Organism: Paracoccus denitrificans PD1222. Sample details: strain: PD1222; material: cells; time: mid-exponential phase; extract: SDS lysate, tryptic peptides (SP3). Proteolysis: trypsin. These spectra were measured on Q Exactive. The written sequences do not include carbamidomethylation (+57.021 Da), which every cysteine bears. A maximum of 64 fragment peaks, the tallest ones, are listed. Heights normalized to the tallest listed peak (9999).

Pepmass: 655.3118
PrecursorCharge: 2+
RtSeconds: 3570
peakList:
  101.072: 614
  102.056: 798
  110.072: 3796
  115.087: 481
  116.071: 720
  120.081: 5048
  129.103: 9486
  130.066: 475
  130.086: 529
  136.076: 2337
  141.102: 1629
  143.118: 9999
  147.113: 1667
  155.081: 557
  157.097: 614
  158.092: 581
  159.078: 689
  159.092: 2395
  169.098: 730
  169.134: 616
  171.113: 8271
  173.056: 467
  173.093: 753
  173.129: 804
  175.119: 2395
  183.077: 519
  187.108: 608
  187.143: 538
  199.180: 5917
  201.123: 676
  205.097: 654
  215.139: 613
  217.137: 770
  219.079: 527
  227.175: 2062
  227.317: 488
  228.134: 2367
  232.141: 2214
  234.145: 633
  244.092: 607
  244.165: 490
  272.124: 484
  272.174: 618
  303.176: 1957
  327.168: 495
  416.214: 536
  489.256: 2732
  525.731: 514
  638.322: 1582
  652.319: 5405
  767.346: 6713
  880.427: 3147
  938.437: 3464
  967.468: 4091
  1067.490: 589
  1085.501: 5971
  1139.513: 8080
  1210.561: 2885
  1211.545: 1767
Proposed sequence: VAGDSLDYWAGR (99%)
Modifications: none | Molecular formula: C58H84N16O19 | Calculated monoisotopic mass: 1308.6099 Da | Share of listed intensity explained: 51% | Cleavages seen: 10 of 11 | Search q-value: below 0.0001 | Organism: Paracoccus denitrificans | Neutral mass: 1308.609 Da | Order not fixed by the main ion series: V1-A2
Peaks accounted for: 143.12 a2; 171.11 b2; 1139.51 y10; 767.35 y6; 652.32 y5; 967.47 y8; 880.43 y7; 489.26 y4; 159.09 W immonium; 175.12 y1; 228.13 b3; 136.08 Y immonium; 232.14 y2; 303.18 y3; 173.13 internal-SL-28; 201.12 internal-SL; 244.09 internal-AGD; 158.09 y1-17; 173.06 internal-GD